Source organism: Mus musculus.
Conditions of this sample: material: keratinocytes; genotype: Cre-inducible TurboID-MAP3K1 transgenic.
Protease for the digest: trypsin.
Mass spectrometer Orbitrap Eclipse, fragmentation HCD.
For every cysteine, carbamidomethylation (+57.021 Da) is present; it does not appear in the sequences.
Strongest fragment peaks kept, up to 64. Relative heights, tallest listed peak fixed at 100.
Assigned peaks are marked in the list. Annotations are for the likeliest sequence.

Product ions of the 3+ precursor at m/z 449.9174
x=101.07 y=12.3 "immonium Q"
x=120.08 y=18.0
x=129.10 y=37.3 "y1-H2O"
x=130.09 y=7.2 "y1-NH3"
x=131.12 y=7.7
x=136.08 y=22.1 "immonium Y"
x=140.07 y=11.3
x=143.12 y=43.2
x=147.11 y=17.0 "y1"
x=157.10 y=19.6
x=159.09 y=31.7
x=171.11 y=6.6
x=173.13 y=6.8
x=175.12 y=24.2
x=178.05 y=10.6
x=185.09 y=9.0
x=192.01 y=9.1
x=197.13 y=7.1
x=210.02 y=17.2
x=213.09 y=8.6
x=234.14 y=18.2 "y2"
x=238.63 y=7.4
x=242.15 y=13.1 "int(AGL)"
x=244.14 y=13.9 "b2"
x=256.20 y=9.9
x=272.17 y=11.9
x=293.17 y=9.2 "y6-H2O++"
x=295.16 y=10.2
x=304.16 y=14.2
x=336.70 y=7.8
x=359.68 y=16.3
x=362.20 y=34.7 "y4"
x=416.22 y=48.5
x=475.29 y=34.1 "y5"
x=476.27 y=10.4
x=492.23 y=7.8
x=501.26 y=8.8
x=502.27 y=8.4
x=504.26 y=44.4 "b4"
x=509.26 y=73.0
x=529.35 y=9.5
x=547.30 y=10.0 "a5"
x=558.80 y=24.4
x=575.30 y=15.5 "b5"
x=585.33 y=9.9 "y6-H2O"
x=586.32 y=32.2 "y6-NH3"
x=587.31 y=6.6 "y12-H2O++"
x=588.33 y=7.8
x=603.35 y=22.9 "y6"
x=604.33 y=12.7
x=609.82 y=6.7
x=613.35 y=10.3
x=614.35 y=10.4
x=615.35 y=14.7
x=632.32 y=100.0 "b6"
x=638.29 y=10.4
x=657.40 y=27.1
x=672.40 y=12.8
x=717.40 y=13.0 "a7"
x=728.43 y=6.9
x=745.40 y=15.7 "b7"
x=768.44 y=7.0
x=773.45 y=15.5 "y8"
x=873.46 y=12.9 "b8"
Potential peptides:
- RSPYAGLQLGASK (99%)
Formula: C59H98N18O18
Monoisotopic mass: 1346.7306 Da
Precursor error: -0.2 ppm
Matched intensity: 45%
Measured neutral mass: 1346.730 Da
Order taken from the database: R1-S2, P3-Y4, G10-A11